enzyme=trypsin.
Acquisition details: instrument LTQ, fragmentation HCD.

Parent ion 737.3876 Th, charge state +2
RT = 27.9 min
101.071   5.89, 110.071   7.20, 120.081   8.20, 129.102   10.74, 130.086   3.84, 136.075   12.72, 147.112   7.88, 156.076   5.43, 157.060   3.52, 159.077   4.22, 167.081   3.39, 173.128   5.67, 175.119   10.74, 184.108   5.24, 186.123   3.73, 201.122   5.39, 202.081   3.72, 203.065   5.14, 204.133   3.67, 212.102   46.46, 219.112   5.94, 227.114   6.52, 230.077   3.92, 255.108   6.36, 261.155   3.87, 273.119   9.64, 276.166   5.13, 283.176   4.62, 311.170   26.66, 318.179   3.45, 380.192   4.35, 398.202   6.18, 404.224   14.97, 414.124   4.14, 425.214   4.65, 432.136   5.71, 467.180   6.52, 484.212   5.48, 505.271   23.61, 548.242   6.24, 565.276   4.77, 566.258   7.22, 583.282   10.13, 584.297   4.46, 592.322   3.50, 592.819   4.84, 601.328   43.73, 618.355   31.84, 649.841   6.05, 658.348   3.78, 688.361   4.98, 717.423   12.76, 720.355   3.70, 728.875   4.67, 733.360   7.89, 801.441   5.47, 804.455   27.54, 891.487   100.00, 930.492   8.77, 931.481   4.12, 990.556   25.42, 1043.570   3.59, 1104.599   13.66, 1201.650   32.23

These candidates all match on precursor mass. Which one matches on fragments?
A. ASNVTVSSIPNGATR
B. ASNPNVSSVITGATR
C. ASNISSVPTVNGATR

It's B: ASNPNVSSVITGATR.

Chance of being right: 99%
Annotated peaks: 159.077 -> b(2); 175.119 -> y(1); 184.108 -> NP-CO internal; 202.081 -> SN internal; 212.102 -> NP internal; 255.108 -> b(3)-H2O; 273.119 -> b(3); 276.166 -> y(2); 311.170 -> PNV internal; 398.202 -> PNVS internal; 404.224 -> y(4); 425.214 -> NPNV internal; 484.212 -> b(5); 505.271 -> y(5); 565.276 -> b(6)-H2O; 566.258 -> b(6)-NH3; 583.282 -> b(6); 592.322 -> y(12)-H2O^2; 592.819 -> y(12)-NH3^2; 601.328 -> y(12)^2; 618.355 -> y(6); 649.841 -> y(13)-NH3^2; 658.348 -> y(13)^2; 717.423 -> y(7); 728.875 -> prec-NH3^2; 804.455 -> y(8); 891.487 -> y(9); 990.556 -> y(10); 1104.599 -> y(11); 1201.650 -> y(12)